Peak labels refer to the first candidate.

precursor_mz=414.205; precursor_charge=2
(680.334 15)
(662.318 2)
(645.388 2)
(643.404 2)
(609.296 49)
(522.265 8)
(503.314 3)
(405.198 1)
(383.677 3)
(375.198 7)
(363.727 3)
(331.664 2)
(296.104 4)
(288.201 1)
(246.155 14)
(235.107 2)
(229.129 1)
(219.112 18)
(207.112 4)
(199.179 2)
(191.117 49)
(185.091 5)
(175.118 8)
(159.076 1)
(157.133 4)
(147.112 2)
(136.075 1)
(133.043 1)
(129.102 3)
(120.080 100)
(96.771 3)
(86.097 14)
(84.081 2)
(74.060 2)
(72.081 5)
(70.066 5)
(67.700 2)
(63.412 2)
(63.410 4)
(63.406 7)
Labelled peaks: y1+ +R at 175.12, y2+ +A at 246.16, y3+ +E at 375.20, y4+ +F at 522.27, y5+ +S at 609.30, y6+ +A at 680.33, b2+ +FA at 219.11, y2-NH3+ at 229.13, y6-H2O+ at 662.32, y6-H2O++ at 331.66, a2+ at 191.12, prec-H2O++ at 405.20, internal AS at 159.08, internal SF-CO at 207.11, internal SF at 235.11, imm(F) at 120.08
Proposed sequence: FASFEAR (confident, 99%)
Modifications: none | Chemical formula: C38H54N10O11 | Calculated monoisotopic mass: 826.3974 Da | Matched intensity: 77% | Bond coverage: 6 of 6 | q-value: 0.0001

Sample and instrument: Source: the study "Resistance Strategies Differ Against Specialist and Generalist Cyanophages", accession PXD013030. Sample details: organism: Synechococcus; treatment: cyanophage infection. The sample was digested using trypsin. Spectra were recorded on Q Exactive using HCD fragmentation.